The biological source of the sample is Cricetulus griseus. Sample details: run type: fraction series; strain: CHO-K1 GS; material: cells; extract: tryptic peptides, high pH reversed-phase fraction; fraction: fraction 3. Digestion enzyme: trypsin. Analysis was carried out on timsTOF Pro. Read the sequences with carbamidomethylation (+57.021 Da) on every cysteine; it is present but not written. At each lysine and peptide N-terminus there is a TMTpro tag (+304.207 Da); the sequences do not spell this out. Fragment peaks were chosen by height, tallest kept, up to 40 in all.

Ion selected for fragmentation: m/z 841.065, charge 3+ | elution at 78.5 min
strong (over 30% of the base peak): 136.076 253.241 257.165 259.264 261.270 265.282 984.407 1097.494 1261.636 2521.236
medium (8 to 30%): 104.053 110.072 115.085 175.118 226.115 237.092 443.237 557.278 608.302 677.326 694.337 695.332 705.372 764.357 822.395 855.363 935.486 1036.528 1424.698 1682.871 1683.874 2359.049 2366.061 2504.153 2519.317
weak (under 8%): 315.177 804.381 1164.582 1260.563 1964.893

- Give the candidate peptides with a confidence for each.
  DMGSCEIYPQTIQHNPNGR
Match confidence: 99%

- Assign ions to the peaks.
  y_11+ = 1261.64 | Imm-Y = 136.08 | b_6+ = 984.41 | b_7+ = 1097.49 | b_4+ = 695.33 | y_7+ = 822.40 | Imm-H = 110.07 | y_12+ = 1424.70 | y_5+ = 557.28 | b_4-H2O+ = 677.33 | y_4+ = 443.24 | b_5+ = 855.36 | y_1+ = 175.12 | y_6+ = 694.34 | y_9+ = 1036.53 | y_8+ = 935.49 | b_3+ = 608.30 | Imm-M = 104.05 | y_10+ = 1164.58 | b_14+ = 1964.89 | b_8+ = 1260.56

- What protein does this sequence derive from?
  Coatomer subunit beta' (Copb2, A0A8C2L9G7), residues 347 to 365 (not unique: other genes encoding it, 1).

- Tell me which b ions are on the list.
  b3, b4, b5, b6, b7, b8 and b14.

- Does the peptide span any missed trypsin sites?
  No.

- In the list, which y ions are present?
  y1, y4, y5, y6, y7, y8, y9, y10, y11 and y12.